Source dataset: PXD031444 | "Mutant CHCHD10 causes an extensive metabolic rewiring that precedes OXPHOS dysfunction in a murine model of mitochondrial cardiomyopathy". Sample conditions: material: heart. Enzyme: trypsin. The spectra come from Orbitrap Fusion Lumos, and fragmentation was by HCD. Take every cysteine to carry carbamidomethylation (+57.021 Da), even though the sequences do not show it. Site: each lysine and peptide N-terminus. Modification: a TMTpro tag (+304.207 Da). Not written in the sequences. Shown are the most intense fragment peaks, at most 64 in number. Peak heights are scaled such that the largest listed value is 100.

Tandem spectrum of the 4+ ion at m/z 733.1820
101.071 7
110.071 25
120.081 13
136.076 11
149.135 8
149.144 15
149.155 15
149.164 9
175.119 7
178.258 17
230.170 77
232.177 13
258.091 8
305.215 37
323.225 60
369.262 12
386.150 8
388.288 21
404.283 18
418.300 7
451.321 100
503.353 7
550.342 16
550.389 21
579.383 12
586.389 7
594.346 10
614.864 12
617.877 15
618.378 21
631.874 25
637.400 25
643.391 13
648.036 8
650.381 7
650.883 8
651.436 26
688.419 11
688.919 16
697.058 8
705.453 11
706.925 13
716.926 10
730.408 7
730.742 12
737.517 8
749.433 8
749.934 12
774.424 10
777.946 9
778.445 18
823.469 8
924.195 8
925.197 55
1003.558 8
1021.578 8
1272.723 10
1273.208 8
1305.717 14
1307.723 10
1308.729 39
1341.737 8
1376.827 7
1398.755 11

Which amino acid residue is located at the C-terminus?
It is lysine (K).

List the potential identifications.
{"KAFSGYLGPDESKWK": "firm, 99%"}

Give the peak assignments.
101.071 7 ?
110.071 25 ?
120.081 13 imm(F)
136.076 11 imm(Y)
149.135 8 ?
149.144 15 ?
149.155 15 ?
149.164 9 ?
175.119 7 ?
178.258 17 ?
230.170 77 ?
232.177 13 ?
258.091 8 ?
305.215 37 intact tag
323.225 60 ?
369.262 12 b(1)^2
386.150 8 ?
388.288 21 ?
404.283 18 ?
418.300 7 ?
451.321 100 y(1)
503.353 7 ?
550.342 16 b(5)^2
550.389 21 ?
579.383 12 ?
586.389 7 ?
594.346 10 ?
614.864 12 ?
617.877 15 ?
618.378 21 ?
631.874 25 b(6)^2
637.400 25 y(2)
643.391 13 y(5)^2
648.036 8 ?
650.381 7 ?
650.883 8 ?
651.436 26 ?
688.419 11 b(7)^2
688.919 16 b(7)^2+i
697.058 8 ?
705.453 11 ?
706.925 13 ?
716.926 10 b(8)^2
730.408 7 ?
730.742 12 ?
737.517 8 b(1)
749.433 8 y(7)^2
749.934 12 y(7)^2+i
774.424 10 ?
777.946 9 y(8)^2
778.445 18 ?
823.469 8 ?
924.195 8 ?
925.197 55 ?
1003.558 8 ?
1021.578 8 ?
1272.723 10 ?
1273.208 8 ?
1305.717 14 ?
1307.723 10 ?
1308.729 39 ?
1341.737 8 ?
1376.827 7 ?
1398.755 11 ?

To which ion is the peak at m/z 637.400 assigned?
That peak, m/z 637.400, is y(2): the last 2 residues (WK), charge 1+.